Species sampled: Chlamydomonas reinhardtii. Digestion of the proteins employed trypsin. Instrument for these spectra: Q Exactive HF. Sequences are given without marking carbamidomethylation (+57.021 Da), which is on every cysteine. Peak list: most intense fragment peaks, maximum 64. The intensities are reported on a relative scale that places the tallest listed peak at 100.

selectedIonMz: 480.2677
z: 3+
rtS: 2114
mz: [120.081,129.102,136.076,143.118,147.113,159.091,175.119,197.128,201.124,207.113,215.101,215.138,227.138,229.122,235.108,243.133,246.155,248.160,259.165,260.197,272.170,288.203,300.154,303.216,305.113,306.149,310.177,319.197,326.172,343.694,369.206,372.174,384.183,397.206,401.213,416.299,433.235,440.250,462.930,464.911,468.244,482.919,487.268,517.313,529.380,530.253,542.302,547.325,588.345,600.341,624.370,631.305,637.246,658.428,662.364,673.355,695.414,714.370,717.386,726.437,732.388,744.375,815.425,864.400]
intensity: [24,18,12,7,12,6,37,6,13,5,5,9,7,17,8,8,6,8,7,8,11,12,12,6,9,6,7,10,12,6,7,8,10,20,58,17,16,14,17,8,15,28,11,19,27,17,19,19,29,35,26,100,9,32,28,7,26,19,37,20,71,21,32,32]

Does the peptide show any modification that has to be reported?
No reportable modification.

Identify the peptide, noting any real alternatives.
KVPDLAALTEPER
Estimated confidence: 0.99

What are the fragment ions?
175.119 [y1] | 300.154 [internal DLA] | 326.172 [internal PDL] | 384.183 [y3-NH3] | 397.206 [internal PDLA] | 401.213 [y3] | 440.250 [b4] | 468.244 [internal PDLAA] | 530.253 [y4] | 624.370 [b6] | 631.305 [y5] | 695.414 [b7] | 815.425 [y7]